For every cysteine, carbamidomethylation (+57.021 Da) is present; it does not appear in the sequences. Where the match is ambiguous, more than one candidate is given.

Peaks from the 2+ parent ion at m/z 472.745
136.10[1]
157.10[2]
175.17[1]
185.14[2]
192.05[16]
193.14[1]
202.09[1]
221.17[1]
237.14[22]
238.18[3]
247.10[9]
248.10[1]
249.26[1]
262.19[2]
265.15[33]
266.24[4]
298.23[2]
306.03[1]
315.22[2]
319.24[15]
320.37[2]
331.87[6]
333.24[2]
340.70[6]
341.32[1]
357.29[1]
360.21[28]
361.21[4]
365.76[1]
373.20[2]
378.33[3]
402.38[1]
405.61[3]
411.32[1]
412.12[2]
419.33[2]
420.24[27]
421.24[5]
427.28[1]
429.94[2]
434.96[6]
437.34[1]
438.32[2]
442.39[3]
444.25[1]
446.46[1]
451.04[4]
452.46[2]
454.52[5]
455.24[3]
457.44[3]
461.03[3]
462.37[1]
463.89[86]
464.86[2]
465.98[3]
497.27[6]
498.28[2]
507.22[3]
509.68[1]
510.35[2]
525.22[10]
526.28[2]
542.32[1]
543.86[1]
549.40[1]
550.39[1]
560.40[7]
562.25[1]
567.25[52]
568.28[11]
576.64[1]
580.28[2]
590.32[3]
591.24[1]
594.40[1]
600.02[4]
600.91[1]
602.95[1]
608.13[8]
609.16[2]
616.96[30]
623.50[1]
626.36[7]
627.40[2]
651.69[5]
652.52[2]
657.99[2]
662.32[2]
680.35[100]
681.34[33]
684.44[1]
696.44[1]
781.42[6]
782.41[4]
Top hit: YTLFTGSR
P(correct): 0.99
Formula: C43H65N11O13 | Monoisotopic mass: 943.4763 Da | Observed mass: 943.475 Da
Assignments:
- y3+, 319.24
- y4+, 420.24
- y5+, 567.25
- y6+, 680.35
- y6++, 340.70
- y7+, 781.42
- b2+, 265.15
- b3+, 378.33
- b4+, 525.22
- b5+, 626.36
- y1-H2O+, 157.10
- y6-H2O+, 662.32
- b2-H2O+, 247.10
- b3-H2O+, 360.21
- b4-H2O+, 507.22
- a2+, 237.14
- a4+, 497.27
- prec-H2O++, 463.89
- y4+ iso1, 421.24
- b4+ iso1, 526.28
- y5+ iso1, 568.28
- b5+ iso1, 627.40
- y6+ iso1, 681.34

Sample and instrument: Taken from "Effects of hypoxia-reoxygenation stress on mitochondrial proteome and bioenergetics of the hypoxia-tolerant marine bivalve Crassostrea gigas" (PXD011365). Sample organism: Magallana gigas. Recorded for this sample: material: gill mitochondria; extract: phosphoprotein-enriched mitochondrial proteins. The peptides come from proteins digested with trypsin. Fragment masses are of low resolution, good to about 0.5 m/z.